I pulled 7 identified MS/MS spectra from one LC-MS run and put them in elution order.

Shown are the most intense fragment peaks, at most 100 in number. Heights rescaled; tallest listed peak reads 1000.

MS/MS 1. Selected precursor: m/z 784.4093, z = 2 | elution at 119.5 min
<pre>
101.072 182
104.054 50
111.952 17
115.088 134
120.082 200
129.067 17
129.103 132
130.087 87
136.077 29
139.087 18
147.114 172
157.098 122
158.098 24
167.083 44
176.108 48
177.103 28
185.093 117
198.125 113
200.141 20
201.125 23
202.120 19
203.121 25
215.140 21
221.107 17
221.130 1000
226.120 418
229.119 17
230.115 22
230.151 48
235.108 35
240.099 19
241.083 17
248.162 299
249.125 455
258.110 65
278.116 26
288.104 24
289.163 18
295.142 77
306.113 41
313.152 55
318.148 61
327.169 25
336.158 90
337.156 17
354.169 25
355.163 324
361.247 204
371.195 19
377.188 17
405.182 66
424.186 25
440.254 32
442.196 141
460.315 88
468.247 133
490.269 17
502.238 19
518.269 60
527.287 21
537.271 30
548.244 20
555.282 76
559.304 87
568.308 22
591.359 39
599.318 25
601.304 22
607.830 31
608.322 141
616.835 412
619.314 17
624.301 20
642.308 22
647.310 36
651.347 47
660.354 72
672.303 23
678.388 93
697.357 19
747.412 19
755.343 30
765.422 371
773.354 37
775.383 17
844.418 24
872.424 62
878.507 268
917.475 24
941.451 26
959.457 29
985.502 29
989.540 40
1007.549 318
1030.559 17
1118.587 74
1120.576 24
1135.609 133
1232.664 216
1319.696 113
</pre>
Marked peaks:
147.11  y1 +K
248.16  y2 +T
361.25  y3 +L
460.32  y4 +V
591.36  y5 +M
678.39  y6 +S
765.42  y7 +S
878.51  y8 +I
1007.55  y9 +E
1135.61  y10 +Q
568.31  y10^2
1232.66  y11 +P
616.84  y11^2
1319.70  y12 +S
660.35  y12^2
249.13  b2 +TF
336.16  b3 +S
129.10  y1-H2O
130.09  y1-NH3
230.15  y2-H2O
747.41  y7-H2O
989.54  y9-H2O
1118.59  y10-NH3
559.30  y10-H2O^2
607.83  y11-H2O^2
608.32  y11-NH3^2
651.35  y12-H2O^2
318.15  b3-H2O
672.30  b6-H2O
872.42  b8-H2O
959.46  b9-H2O
221.13  a2
157.10  int. SP-CO
167.08  int. SP-H2O
185.09  int. SP
198.13  int. PQ-CO
201.13  int. IS
215.14  int. LT
226.12  int. PQ
230.12  int. QE-CO
235.11  int. FS
240.10  int. QE-H2O
258.11  int. QE
288.10  int. SSM-H2O
295.14  int. SPQ-H2O
306.11  int. SSM
313.15  int. SPQ
355.16  int. PQE
371.20  int. QEI
405.18  int. SSMV
442.20  int. SPQE
468.25  int. PQEI
555.28  int. PQEIS
642.31  int. PQEISS
101.07  Imm-Q
104.05  Imm-M
120.08  Imm-F
Top candidate: TFSPQEISSMVLTK, 99%
Theoretical neutral mass: 1566.7963 Da
Matched intensity: 87%
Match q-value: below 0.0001

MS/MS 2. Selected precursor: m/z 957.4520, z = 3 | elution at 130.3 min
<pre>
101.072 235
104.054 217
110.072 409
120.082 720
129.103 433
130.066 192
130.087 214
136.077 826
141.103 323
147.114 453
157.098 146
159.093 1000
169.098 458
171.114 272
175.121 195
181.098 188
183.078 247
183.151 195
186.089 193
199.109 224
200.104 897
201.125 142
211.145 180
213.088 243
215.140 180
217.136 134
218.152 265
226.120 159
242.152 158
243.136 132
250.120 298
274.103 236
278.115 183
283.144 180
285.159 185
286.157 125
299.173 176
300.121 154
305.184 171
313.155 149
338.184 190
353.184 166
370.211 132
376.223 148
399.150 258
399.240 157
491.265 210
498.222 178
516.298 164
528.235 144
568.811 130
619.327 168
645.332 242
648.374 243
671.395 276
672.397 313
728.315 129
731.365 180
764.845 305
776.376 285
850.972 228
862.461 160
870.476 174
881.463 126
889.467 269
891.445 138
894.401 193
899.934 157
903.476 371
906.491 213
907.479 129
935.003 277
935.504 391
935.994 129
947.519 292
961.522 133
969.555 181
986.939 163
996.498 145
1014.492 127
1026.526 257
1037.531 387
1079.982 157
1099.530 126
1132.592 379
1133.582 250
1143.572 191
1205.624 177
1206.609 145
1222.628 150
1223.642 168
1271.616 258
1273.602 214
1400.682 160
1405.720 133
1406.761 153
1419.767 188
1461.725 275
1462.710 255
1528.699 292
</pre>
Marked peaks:
175.12  y1 +R
516.30  y4 +LNN
645.33  y5 +E
776.38  y6 +M
889.47  y7 +L
1026.53  y8 +H
1271.62  y10 +NM
1528.70  y12 +PC[Carbamidomethyl]
764.85  y12^2
986.94  y16^2
1079.98  y17^2 +W
200.10  b2 +AQ
370.21  b4 +IG
183.08  b2-NH3
353.18  b4-NH3
881.46  b9-NH3
299.17  int. QIG
101.07  Imm-Q
104.05  Imm-M
110.07  Imm-H
159.09  Imm-W
Top candidate: AQIGVGSVWWSGNPC[Carbamidomethyl]NMHLMELNNR, 99%
Theoretical neutral mass: 2869.3211 Da
Matched intensity: 26%
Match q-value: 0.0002

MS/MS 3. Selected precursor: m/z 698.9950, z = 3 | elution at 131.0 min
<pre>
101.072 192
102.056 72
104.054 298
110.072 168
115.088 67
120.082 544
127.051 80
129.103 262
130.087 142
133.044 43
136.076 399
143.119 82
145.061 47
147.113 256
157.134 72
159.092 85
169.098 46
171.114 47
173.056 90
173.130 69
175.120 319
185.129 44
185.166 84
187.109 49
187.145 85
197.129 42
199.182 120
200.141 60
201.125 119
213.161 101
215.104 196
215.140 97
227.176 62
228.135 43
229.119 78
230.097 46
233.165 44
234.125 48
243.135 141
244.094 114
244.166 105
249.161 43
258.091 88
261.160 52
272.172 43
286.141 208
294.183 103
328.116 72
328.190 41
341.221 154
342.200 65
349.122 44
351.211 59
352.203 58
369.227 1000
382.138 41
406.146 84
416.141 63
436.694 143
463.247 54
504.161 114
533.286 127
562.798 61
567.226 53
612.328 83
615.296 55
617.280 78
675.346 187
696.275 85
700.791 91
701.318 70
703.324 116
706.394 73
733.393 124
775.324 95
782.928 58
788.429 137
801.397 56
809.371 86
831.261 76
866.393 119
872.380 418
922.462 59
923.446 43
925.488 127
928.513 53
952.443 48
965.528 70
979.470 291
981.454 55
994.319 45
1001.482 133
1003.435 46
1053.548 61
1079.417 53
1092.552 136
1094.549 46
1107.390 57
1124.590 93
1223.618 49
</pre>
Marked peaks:
175.12  y1 +R
272.17  y2 +P
369.23  y3 +P
615.30  y5 +MD
775.32  y6 +C[Carbamidomethyl]
872.38  y7 +P
436.69  y7^2
244.09  b3 +GEG
696.28  b6 +HWE
809.37  b7 +I
979.47  b9 +LG
1092.55  b10 +I
352.20  y3-NH3
504.16  int. PC[Carbamidomethyl]MD
102.06  Imm-E
104.05  Imm-M
110.07  Imm-H
133.04  Imm-C(cam)
159.09  Imm-W
Top candidate: GEGHWEILGIMPC[Carbamidomethyl]MDPPR, 99%
Theoretical neutral mass: 2093.9485 Da
Matched intensity: 32%
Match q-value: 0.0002

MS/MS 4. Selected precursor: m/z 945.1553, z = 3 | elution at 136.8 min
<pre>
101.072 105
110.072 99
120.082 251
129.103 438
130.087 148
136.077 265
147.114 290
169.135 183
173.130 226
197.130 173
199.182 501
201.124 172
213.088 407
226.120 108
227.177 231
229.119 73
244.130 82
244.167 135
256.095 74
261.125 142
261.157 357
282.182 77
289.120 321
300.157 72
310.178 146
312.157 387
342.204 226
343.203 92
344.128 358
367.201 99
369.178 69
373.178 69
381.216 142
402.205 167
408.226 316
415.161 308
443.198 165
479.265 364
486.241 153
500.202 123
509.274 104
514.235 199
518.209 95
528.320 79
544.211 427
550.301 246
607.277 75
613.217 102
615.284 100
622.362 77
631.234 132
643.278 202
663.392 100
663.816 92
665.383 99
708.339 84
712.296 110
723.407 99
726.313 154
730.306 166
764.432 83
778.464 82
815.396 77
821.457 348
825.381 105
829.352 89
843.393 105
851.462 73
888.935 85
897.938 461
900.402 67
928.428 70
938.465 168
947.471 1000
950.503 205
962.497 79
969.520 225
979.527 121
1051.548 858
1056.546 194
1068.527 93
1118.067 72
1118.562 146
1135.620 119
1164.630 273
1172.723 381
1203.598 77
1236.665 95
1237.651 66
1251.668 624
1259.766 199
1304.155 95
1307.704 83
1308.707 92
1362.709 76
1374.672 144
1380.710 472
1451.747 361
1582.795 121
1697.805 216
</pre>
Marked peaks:
147.11  y1 +K
310.18  y2 +Y
381.22  y3 +A
509.27  y4 +Q
622.36  y5 +L
723.41  y6 +T
851.46  y7 +Q
979.53  y8 +Q
1135.62  y10 +GV
1236.67  y11 +T
1307.70  y12 +A
1068.53  y19^2
1118.07  y20^2 +V
1304.16  y24^2
227.18  b2 +LL
342.20  b3 +D
129.10  y1-H2O
130.09  y1-NH3
962.50  y8-NH3
199.18  a2
101.07  Imm-Q
110.07  Imm-H
136.08  Imm-Y
1118.56  y20^2 13C
1308.71  y12 13C
Top candidate: LLDASVVGQEHYDVATGVQQTLQAYK, 99%
Theoretical neutral mass: 2832.4294 Da
Matched intensity: 21%
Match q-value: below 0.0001

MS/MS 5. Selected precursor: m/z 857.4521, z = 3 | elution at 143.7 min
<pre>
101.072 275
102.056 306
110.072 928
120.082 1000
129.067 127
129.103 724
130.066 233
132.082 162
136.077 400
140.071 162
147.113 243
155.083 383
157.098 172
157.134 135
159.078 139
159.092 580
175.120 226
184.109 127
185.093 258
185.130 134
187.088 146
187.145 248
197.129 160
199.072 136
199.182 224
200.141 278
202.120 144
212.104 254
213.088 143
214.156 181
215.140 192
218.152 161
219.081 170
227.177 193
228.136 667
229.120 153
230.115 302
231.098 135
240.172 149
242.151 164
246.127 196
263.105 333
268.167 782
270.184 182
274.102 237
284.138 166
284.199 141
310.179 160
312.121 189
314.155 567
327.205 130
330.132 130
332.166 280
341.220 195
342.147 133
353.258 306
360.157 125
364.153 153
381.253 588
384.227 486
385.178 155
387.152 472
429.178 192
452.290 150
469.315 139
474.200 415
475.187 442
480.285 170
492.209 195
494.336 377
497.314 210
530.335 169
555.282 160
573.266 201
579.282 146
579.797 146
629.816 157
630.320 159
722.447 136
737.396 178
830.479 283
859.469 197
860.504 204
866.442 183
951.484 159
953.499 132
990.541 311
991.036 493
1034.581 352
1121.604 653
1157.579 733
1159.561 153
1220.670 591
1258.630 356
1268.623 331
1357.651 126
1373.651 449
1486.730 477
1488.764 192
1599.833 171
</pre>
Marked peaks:
175.12  y1 +R
737.40  y6
866.44  y7 +E
1157.58  y10 +PGH
579.28  y10^2
1258.63  y11 +T
629.82  y11^2
1373.65  y12 +D
1486.73  y13 +I
1599.83  y14 +I
990.54  y18^2
230.12  b2 +QT
492.21  b4 +FD
212.10  b2-H2O
213.09  b2-NH3
360.16  b3-NH3
474.20  b4-H2O
475.19  b4-NH3
573.27  b5-H2O
953.50  b9-H2O
101.07  a1
202.12  a2
268.17  int. PGL
284.20  int. GLL
364.15  int. TFD
381.25  int. PGLL
494.34  int. PGLLI
102.06  Imm-E
110.07  Imm-H
120.08  Imm-F
630.32  y11^2 13C
991.04  y18^2 13C
Top candidate: QTFDVPGLLIIDTPGHESFTNLR, 99%
Theoretical neutral mass: 2569.3177 Da
Matched intensity: 40%
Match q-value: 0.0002

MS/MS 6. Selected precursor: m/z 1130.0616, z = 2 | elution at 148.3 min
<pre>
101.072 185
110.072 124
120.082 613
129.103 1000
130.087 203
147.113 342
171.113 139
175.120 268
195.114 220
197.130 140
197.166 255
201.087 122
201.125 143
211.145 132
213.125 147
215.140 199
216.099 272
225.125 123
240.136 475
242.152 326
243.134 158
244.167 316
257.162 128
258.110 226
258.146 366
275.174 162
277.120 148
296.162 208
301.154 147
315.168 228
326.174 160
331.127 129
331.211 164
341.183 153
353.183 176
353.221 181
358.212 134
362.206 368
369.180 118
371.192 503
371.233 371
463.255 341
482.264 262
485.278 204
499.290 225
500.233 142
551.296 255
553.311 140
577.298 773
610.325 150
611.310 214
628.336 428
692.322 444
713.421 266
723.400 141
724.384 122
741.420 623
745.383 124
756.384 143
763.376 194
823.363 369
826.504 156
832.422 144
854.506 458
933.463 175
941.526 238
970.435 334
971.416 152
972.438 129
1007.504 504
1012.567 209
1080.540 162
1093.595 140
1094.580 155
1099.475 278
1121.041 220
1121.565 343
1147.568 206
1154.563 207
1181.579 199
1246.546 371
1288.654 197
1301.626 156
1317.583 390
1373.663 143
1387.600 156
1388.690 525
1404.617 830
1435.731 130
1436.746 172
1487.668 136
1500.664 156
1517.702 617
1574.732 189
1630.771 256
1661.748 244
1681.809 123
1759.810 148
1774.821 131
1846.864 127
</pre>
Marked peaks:
175.12  y1 +R
551.30  y4 +NVY
763.38  y6 +PD
1007.50  y8 +PF
1154.56  y9 +F
1301.63  y10 +F
1487.67  y12 +DA
1574.73  y13 +S
1661.75  y14 +S
1774.82  y15 +L
201.13  b2 +LS
315.17  b3 +N
485.28  b5 +VA
1121.04  precursor-H2O^2
1121.57  precursor-NH3^2
120.08  Imm-F
Top candidate: LSNVALSSDAFFPFPDNVYR, 98%
Theoretical neutral mass: 2258.1008 Da
Matched intensity: 16%
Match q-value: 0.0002
Probably mixed in: KELQEILSAFEFMDNTSQK (2+), giving y1 147.11, b2 258.15, y2 275.17, y3 362.21, b3 371.23, y4 463.26, b4 499.29, y5 577.30, b5 628.34, y6 692.32, b6 741.42, y7 823.36, b7 854.51, y8 970.44, b9 1012.57, y9 1099.48, y10 1246.55, y11 1317.58, y12 1404.62, y13 1517.70

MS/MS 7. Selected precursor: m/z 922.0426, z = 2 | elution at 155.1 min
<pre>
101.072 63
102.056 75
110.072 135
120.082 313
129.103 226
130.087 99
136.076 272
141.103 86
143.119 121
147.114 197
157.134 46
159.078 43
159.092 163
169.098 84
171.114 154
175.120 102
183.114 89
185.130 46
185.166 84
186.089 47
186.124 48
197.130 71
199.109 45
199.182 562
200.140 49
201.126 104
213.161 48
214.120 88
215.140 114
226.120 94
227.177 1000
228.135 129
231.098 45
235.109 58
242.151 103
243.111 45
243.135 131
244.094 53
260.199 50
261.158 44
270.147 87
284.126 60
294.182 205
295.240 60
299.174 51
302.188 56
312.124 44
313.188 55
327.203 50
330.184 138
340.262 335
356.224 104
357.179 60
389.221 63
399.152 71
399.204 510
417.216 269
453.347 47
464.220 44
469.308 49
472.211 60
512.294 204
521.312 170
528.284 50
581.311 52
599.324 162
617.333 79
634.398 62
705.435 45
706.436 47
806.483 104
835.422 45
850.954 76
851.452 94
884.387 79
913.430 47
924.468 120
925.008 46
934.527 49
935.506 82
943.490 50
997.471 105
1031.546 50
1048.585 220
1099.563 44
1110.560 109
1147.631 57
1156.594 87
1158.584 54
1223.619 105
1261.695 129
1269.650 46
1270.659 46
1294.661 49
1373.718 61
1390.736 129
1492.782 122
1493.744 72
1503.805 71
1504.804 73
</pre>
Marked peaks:
147.11  y1 +K
294.18  y2 +F
521.31  y4 +NI
634.40  y5 +I
705.44  y6 +A
806.48  y7 +T
1048.59  y9 +NQ
1261.70  y11 +NV
1390.74  y12 +E
227.18  b2 +IL
340.26  b3 +L
453.35  b4 +L
129.10  y1-H2O
130.09  y1-NH3
1373.72  y12-NH3
199.18  a2
299.17  int. AIN
357.18  int. LEN
469.31  int. LLLE
101.07  Imm-Q
102.06  Imm-E
120.08  Imm-F
Top candidate: ILLLENVNQTAINIFK, 99%
Theoretical neutral mass: 1842.0615 Da
Matched intensity: 38%
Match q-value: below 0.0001

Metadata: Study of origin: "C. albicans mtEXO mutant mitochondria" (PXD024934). The sample under study is from Candida albicans. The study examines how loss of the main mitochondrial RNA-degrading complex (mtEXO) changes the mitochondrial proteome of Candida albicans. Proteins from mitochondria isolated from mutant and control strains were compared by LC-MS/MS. Sample details: material: isolated mitochondria; extract: FASP trypsin digest. Protease used: trypsin. The mass spectrometer used was LTQ Orbitrap Elite, with HCD as the fragmentation method.